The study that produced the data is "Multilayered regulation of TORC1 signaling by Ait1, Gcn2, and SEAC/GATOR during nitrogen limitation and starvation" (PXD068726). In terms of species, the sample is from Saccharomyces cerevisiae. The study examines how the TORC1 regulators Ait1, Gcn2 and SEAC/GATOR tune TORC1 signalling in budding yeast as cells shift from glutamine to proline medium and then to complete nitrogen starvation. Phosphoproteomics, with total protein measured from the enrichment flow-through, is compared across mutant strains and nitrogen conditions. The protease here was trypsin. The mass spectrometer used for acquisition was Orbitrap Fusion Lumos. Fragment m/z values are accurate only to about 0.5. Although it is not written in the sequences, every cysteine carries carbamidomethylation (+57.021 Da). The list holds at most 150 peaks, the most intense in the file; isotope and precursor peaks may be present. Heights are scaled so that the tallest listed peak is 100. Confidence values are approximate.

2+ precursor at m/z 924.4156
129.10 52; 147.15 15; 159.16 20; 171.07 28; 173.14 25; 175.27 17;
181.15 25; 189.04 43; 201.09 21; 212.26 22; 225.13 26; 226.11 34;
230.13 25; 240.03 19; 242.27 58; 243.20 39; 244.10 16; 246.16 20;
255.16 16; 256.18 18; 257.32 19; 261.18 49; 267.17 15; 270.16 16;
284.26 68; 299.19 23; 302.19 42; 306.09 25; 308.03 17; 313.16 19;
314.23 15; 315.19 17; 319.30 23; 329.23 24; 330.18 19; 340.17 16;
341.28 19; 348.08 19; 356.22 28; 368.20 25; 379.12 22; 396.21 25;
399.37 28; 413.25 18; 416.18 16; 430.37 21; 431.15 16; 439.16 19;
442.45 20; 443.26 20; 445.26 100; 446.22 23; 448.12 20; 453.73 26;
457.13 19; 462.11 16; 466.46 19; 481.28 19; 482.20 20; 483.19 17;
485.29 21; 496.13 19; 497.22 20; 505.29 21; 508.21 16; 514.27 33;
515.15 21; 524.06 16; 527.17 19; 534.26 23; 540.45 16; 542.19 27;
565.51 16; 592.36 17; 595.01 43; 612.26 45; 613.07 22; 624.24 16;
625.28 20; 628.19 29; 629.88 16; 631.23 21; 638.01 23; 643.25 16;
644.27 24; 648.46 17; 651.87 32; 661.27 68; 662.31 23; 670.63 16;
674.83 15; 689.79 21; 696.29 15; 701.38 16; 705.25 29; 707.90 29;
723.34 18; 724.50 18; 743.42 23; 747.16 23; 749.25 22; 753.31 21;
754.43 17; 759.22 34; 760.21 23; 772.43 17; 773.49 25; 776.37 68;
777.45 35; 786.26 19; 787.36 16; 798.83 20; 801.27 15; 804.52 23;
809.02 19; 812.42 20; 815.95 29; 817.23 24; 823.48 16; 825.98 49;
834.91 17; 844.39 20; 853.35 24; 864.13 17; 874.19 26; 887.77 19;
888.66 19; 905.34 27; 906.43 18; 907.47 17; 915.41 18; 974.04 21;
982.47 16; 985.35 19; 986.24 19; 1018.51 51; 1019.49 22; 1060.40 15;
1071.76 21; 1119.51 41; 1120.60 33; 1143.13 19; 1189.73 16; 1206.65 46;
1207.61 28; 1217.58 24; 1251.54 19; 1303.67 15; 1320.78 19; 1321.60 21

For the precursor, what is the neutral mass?
With 1.00728 as the proton mass, (m/z − 1.00728) × 2 = 1846.817 Da.

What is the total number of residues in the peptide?
A total of 16 residues.

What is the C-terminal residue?
The residue is lysine (K).

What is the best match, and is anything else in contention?
TSIQNSTLEDFS[Phospho]PSNK 99%

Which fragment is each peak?
y1-H2O = 129.10; y1 = 147.15; b2-H2O = 171.07; b2 = 189.04; y2 = 261.18; b3-H2O = 284.26; b3 = 302.19; b4-NH3 = 413.25; b4 = 430.37; y4 = 445.26; y4 isotope = 446.22; y5-H3PO4 = 514.27; b5-NH3 = 527.17; y5 = 612.26; y5 isotope = 613.07; b6 = 631.23; y6-H3PO4 or y12-H3PO4^2+ = 661.27; y6 = 759.22; y7-H3PO4 = 776.37; y7-H3PO4 isotope = 777.45; y8-H3PO4 = 905.34; y8-H3PO4 isotope = 906.43; prec-H2O^2+ = 915.41; y8-H2O = 985.35; y9-H3PO4 = 1018.51; y9-H3PO4 isotope = 1019.49; y10-H3PO4 = 1119.51; y10-H3PO4 isotope = 1120.60; y11-H3PO4 = 1206.65; y11-H3PO4 isotope = 1207.61; y10 = 1217.58

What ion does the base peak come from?
The ion y4 gives the peak at m/z 445.26; it corresponds to the last 4 residues (PSNK), charge 1+.